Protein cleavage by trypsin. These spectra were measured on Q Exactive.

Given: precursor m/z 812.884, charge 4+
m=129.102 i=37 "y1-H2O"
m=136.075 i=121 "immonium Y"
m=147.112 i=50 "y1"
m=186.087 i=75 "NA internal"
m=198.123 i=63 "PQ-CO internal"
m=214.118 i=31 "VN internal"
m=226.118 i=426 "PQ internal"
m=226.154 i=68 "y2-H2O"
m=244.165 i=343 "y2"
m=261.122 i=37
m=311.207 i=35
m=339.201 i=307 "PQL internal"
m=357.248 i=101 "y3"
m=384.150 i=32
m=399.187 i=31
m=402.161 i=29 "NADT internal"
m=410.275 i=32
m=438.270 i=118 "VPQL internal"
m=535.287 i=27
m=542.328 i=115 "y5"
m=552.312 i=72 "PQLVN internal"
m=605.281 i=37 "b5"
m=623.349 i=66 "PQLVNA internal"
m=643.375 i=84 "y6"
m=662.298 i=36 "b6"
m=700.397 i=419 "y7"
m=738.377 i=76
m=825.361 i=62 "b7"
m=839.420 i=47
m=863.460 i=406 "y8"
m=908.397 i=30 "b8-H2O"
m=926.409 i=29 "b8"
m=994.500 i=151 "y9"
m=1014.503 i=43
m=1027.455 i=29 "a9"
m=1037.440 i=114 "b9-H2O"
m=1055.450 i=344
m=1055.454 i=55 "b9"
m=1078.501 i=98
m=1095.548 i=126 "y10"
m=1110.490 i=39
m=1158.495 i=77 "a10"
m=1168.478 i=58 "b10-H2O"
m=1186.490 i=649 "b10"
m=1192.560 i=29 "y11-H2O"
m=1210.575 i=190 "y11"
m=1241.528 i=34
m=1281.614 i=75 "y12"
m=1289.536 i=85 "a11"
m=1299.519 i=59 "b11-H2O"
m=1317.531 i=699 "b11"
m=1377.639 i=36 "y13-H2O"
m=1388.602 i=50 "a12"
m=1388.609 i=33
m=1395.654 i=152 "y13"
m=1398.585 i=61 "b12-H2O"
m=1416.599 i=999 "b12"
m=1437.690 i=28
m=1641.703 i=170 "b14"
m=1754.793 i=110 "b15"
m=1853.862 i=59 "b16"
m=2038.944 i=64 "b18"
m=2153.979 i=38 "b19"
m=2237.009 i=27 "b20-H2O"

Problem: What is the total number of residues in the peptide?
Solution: 29 residues.

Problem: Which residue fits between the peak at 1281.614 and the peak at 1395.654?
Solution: The gap equals 114.040 and corresponds to asparagine (N), which has a residue mass of 114.043.

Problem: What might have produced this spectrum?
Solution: HTTQHGYTEMMVPQLVNADTMYGTGQLPK
Confidence: very high, 99%
Alternative assignments: none

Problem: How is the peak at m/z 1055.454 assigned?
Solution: m/z 1055.454 corresponds to b9, i.e. the first 9 residues (HTTQHGYTE), charge 1+.